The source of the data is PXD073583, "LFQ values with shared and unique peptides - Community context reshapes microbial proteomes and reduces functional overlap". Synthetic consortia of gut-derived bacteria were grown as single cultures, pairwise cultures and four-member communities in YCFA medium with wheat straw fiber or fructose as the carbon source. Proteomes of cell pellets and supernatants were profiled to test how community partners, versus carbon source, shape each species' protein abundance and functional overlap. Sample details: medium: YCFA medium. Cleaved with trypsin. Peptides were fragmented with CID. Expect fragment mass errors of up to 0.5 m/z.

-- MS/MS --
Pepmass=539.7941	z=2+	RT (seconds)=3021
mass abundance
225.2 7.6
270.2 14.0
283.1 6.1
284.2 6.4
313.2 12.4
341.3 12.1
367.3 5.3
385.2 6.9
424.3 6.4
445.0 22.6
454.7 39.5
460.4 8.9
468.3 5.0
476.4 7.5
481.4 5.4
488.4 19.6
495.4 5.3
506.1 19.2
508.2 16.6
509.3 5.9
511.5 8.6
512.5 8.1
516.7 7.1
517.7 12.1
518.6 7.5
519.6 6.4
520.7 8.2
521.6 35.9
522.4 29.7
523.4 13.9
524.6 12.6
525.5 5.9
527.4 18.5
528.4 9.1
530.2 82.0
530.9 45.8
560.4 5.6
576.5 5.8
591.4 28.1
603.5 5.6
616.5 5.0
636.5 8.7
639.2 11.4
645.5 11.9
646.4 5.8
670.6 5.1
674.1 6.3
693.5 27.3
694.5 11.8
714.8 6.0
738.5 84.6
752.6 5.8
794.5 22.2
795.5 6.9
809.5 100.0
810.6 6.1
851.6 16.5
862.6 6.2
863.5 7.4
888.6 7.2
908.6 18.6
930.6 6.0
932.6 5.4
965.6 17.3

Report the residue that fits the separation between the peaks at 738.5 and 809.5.
The gap equals 71.0 and corresponds to alanine (A), which has a residue mass of 71.0.

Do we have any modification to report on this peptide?
No modification to report.

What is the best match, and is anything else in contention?
LGVAFDESLK
Confidence: 99%
Other possibilities: n/a

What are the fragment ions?
- b_3, 270.2
- b_4, 341.3
- y_8^2, 454.7
- a_5, 460.4
- y_4, 476.4
- b_5, 488.4
- y_5, 591.4
- b_6, 603.5
- y_6, 738.5
- y_7, 809.5
- y_7 13C, 810.6
- y_8, 908.6
- b_9, 932.6
- y_9, 965.6

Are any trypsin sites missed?
No.

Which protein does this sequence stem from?
Phosphoribosylformylglycinamidine synthase (SAMN02745229_03150, A0A1M6BFQ8, Butyrivibrio fibrisolvens), residues 897 to 906.

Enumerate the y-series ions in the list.
y4, y5, y6, y7, y8 and y9.

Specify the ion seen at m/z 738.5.
Ion y_6 is the peak at m/z 738.5: the last 6 residues (FDESLK), charge 1+.